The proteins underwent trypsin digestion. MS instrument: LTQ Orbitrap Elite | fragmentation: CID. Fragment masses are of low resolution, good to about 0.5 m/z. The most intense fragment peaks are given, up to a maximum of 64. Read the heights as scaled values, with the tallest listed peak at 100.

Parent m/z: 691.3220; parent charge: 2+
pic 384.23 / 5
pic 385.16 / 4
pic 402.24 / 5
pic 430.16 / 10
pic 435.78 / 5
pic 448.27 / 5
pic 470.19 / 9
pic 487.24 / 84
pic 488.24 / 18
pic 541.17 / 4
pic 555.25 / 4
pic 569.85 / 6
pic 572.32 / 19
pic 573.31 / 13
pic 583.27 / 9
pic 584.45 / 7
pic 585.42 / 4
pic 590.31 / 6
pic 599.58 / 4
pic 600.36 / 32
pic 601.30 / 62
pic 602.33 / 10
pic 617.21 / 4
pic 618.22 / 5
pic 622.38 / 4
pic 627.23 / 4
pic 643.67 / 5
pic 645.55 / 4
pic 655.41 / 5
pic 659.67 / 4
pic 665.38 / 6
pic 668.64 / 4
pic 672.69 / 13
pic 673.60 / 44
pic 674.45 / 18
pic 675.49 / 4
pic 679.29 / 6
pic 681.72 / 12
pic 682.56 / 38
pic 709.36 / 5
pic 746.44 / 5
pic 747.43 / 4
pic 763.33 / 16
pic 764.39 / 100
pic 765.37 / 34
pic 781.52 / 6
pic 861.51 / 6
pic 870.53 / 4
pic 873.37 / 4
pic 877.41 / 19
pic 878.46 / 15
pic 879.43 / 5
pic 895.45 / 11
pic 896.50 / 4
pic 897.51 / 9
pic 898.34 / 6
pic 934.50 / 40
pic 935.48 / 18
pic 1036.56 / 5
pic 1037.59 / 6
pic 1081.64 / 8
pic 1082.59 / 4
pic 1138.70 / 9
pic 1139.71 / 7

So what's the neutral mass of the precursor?
1380.629 Da. Working: subtract the proton mass 1.00728 from the m/z, then multiply by 2.

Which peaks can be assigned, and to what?
487.24: y4, 601.30: y5 +N, 764.39: y6 +Y, 934.50: y8 +GI, 1081.64: y9 +F, 1138.70: y10 +G, 569.85: y10++, 448.27: b4, 618.22: b6 +GI, 781.52: b7 +Y, 895.45: b8 +N, 470.19: y4-NH3, 583.27: y5-H2O, 746.44: y6-H2O, 430.16: b4-H2O, 600.36: b6-H2O, 763.33: b7-H2O, 590.31: a6, 877.41: y7 or b8-H2O, 682.56: p-H2O++, 602.33: y5 isotope, 765.37: y6 isotope, 896.50: b8 isotope, 935.48: y8 isotope, 1082.59: y9 isotope, 1139.71: y10 isotope

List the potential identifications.
ENGFGIYNPENK (0.99)

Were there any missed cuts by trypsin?
No missed cleavages.